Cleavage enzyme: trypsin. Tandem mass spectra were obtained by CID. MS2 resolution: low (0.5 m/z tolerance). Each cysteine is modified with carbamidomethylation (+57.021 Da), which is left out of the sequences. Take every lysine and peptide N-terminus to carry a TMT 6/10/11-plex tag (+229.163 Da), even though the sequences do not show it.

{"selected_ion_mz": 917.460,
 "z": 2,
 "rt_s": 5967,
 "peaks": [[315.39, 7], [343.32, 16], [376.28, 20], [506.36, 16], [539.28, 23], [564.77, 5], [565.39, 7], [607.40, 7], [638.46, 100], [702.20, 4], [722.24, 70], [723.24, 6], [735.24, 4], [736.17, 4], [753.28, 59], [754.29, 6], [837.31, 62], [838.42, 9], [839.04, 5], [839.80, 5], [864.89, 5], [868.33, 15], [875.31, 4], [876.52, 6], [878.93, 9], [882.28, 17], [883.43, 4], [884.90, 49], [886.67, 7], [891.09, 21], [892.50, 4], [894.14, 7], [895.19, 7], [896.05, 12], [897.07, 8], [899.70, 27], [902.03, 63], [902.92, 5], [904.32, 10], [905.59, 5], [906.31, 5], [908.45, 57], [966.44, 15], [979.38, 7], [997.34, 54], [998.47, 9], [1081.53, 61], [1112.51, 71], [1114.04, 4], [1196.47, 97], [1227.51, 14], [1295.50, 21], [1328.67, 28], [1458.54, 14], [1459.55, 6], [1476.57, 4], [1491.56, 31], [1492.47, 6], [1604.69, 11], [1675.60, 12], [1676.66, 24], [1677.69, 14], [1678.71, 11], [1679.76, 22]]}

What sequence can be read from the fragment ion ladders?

The precursor has m/z 917.460 and charge 2+, which gives a neutral mass of 1832.905 Da.

y series from the C-terminal end, starting value H2O + H+ (19.018):
y1 376.28: +357.26 = K(+229.16)
y2 539.28: +163.00 = Y
y3 638.46: +99.18 = V
y4 753.28: +114.82 = D
y5 868.33: +115.05 = D
y6 997.34: +129.01 = E
y7 1112.51: +115.17 = D
y8 1227.51: +115.00 = D
y9 1328.67: +101.16 = T
y10 1491.56: +162.89 = Y
What remains between the final y ion and the whole peptide (MH+)? 342.35 = L/I with the terminal +229.16

b ladder as read from the N-terminus, with a proton (1.007) as the base:
b1 343.32: +342.31 = L/I with the terminal +229.16
b2 506.36: +163.04 = Y
b3 607.40: +101.04 = T
b4 722.24: +114.84 = D
b5 837.31: +115.07 = D
b6 966.44: +129.13 = E
b7 1081.53: +115.09 = D
b8 1196.47: +114.94 = D
b9 1295.50: +99.03 = V
b10 1458.54: +163.04 = Y
(MH+ - H2O) less the final b ion: 357.36 = K(+229.16)

LYTDDEDDVYK matches; calculated mass 1832.909 Da. Note that the steps do not separate L from I.

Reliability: confident
Peaks accounted for: 315.39 is a1, 343.32 is b1, 376.28 is y1, 506.36 is b2, 539.28 is y2, 607.40 is b3, 638.46 is y3, 722.24 is b4, 723.24 is b4 M+1, 735.24 is y4-18, 753.28 is y4, 754.29 is y4 M+1, 837.31 is b5, 838.42 is b5 M+1, 868.33 is y5, 908.45 is p-18(2+), 966.44 is b6, 979.38 is y6-18, 997.34 is y6, 998.47 is y6 M+1, 1081.53 is b7, 1112.51 is y7, 1196.47 is b8, 1227.51 is y8, 1295.50 is b9, 1328.67 is y9, 1458.54 is b10, 1459.55 is b10 M+1, 1491.56 is y10, 1492.47 is y10 M+1